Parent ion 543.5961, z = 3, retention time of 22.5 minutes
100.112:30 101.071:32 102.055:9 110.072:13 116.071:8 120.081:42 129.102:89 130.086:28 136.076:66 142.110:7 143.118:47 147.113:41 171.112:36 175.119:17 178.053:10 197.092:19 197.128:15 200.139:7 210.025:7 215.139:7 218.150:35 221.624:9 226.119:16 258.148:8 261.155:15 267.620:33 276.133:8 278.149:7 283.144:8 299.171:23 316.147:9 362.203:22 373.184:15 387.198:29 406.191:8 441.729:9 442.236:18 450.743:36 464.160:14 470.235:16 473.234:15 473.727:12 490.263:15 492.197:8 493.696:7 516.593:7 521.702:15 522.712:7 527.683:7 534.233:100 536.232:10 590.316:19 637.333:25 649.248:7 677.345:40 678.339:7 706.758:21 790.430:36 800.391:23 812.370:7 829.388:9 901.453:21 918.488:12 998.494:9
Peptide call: TREM(ox)PPTYFQTNK
Match confidence: 99%
Next best: none found
PTMs: oxidation on M4; Elemental formula: C71H109N19O23S; Precursor error: +0.0 ppm; Matched intensity: 48%; Bond coverage: 9 of 12; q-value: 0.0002; Measured neutral mass: 1627.766 Da
Peak labels: 101.071: Q immonium, 102.055: E immonium, 120.081: F immonium, 129.102: y1-H2O, 130.086: y1-NH3, 136.076: Y immonium, 147.113: y1, 261.155: y2, 267.620: b4++, 316.147: b5++, 362.203: y3, 387.198: b3, 406.191: b7-H2O++, 470.235: b4-CH4SO, 473.234: y4-NH3, 490.263: y4, 534.233: b4, 637.333: y5, 800.391: y6, 829.388: b7, 998.494: y8

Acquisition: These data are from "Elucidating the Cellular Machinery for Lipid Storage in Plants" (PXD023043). Biological source: Nicotiana benthamiana. Sample details: material: leaf GFP affinity capture eluate; extract: GFP-Trap pull-down, in-gel trypsin digest. Digestion enzyme: trypsin. Note that the instrument was Q Exactive.